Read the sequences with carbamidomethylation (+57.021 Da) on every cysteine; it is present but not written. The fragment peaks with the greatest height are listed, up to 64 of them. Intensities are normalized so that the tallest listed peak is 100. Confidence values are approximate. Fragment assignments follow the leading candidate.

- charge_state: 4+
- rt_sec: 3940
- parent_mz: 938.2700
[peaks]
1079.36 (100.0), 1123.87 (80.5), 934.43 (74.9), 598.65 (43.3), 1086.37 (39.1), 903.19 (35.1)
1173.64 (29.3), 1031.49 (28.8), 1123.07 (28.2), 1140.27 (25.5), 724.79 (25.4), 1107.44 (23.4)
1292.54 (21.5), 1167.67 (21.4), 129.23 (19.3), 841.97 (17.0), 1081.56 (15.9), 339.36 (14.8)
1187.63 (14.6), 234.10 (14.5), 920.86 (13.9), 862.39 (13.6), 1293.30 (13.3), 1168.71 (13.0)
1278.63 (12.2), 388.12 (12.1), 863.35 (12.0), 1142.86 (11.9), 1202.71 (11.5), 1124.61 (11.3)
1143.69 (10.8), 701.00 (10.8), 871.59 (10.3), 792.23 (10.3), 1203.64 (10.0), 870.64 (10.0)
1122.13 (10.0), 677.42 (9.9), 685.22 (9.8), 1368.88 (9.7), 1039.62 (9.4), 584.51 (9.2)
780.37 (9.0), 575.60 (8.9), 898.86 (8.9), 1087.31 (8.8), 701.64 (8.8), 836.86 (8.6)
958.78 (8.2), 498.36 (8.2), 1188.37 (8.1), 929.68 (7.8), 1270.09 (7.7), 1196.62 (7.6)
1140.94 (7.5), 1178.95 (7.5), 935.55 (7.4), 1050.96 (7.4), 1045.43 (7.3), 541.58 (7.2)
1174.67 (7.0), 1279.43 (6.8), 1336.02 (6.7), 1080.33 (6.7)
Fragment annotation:
* 234.10 = y(2) +SK
* 871.59 = y(8)
* 1081.56 = y(10) +PL
* 541.58 = y(10)^2
* 598.65 = y(11)^2 +N
* 1031.49 = y(20)^2
* 1123.07 = y(22)^2 +PS
* 1187.63 = y(23)^2 +K
* 1079.36 = y(31)^3
* 388.12 = b(5)
* 1039.62 = b(11)
* 1167.67 = b(12) +Q
* 584.51 = b(12)^2
* 958.78 = b(19)^2
* 1050.96 = b(21)^2 +LA
* 701.00 = b(21)^3
* 1086.37 = b(22)^2 +A
* 1142.86 = b(23)^2 +I
* 1278.63 = b(26)^2 +VGD
* 1140.27 = b(34)^3
* 498.36 = b(6)-H2O
* 780.37 = b(9)-H2O
* 1292.54 = y(25)^2 or y(12)-H2O
* 1168.71 = b(12) isotope
First choice: AASGTKPNALQQPLKPSPELAAIVGDNPLPRGEVVSK (confidence 0.99)
Modified residues: none; Monoisotopic mass: 3749.0476 Da; Mass error: +0.9 ppm; Bond coverage: 16 of 36; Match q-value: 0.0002

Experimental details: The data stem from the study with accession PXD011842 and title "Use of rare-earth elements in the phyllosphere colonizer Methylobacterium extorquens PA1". Derived from Methylorubrum extorquens PA1. Sample conditions: strain: PA1; material: bacterial cells. Protein cleavage by trypsin. Instrument used: Orbitrap Fusion. Fragmentation used: HCD. MS2 resolution: low (0.5 m/z tolerance).